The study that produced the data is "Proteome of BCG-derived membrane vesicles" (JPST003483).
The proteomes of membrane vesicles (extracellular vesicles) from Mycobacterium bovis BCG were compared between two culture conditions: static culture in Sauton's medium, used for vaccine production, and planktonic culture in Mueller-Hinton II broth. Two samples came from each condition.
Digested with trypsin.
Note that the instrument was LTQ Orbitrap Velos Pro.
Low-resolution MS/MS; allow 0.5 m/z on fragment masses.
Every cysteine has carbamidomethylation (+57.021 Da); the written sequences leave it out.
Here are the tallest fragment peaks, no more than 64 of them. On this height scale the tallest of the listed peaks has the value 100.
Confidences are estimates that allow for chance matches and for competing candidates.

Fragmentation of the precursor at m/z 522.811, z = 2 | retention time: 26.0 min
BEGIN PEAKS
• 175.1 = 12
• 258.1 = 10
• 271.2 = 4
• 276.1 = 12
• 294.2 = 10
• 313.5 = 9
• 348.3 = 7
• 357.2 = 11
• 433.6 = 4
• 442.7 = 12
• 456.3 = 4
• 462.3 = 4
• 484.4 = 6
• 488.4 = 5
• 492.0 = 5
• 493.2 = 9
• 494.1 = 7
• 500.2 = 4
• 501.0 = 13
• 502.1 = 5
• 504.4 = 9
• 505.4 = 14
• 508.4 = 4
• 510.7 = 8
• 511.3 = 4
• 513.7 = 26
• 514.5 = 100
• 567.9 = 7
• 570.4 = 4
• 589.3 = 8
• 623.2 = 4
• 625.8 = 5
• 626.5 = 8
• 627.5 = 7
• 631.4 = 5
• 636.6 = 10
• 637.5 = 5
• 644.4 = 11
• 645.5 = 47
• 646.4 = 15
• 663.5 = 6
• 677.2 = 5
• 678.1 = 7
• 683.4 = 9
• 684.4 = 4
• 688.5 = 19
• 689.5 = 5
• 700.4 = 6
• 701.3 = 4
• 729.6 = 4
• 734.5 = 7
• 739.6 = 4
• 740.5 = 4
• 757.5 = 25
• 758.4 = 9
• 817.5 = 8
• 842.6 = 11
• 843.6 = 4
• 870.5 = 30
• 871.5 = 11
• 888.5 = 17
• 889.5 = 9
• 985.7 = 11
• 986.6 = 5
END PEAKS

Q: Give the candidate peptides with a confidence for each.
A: RAEVTSLLR
Estimated probability: 0.99

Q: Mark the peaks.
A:
b8: 870.5
p-H2O²⁺: 513.7
b7: 757.5
y6: 688.5
y8: 888.5
y1: 175.1
b3: 357.2
a8: 842.6
b6: 644.4
b7 13C: 758.4
y8 13C: 889.5
y5: 589.3
y7: 817.5
y6 13C: 689.5
y4: 488.4
y2-NH3: 271.2
b7-NH3: 740.5
b4: 456.3